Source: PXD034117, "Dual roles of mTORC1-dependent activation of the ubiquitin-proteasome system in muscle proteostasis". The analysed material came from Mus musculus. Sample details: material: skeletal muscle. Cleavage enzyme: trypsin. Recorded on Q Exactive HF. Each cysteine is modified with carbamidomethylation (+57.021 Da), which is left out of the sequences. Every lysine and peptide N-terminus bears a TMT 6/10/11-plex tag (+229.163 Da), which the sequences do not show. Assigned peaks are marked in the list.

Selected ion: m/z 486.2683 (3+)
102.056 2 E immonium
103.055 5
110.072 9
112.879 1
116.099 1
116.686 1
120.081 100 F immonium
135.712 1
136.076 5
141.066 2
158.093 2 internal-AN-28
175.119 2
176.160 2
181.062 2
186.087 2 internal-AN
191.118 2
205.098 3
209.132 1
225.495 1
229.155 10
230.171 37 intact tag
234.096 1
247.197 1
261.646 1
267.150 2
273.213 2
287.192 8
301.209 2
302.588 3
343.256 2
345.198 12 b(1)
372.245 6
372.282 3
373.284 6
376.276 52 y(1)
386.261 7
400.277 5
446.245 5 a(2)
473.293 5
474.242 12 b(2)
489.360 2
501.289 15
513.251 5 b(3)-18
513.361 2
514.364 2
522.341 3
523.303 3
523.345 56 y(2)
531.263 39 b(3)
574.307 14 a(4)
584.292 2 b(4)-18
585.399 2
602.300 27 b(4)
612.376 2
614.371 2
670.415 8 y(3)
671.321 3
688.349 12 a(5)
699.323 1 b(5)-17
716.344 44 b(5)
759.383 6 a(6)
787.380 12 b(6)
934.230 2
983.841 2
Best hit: DEGANAFFK
How sure: 99%
Also possible: none found
Chemical formula: C61[13C]8H103N13[15N]2O19 | Monoisotopic mass: 1455.7764 Da | Mass error: +4.6 ppm | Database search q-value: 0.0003 | From protein: ADP/ATP translocase 1 (Slc25a4, P48962) | Protein positions: 264-272 | Precursor neutral mass: 1455.783 Da